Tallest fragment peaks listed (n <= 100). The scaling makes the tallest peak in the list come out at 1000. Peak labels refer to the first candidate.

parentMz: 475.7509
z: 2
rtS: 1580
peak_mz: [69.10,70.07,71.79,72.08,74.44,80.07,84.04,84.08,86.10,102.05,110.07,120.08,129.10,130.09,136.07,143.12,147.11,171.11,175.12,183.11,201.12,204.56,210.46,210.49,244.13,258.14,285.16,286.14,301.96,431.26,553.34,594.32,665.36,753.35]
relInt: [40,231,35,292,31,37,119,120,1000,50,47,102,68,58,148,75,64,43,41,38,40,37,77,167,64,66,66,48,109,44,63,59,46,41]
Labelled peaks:
147.11	y1
431.26	y4
594.32	y5
665.36	y6
286.14	b3
129.10	y1-H2O
130.09	y1-NH3
258.14	a3
143.12	int GL-CO
171.11	int GL
285.16	int GNI
84.08	imm K-NH3
86.10	imm L/I
136.07	imm Y
Match: DGLAYGNIK
Probability correct: 98%
Other candidates: none
Formula: C42H67N11O14; Monoisotopic mass: 949.4869 Da; Backbone bonds with an ion: 4 of 8; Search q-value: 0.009; From protein: Peptidase A1 domain-containing protein (G6F51_002062, A0A9P6YKY4); Position in protein: 35-43; Neutral mass: 949.487 Da; Residues the ladder does not order: D1-L3, G6-I8

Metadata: Species in the dataset: Hordeum vulgare and Rhizopus arrhizus. Experimental condition: treatment: solid-state fermentation with Rhizopus oryzae. Protease for the digest: trypsin. Fragment spectra were generated by HCD and measured on Q Exactive HF.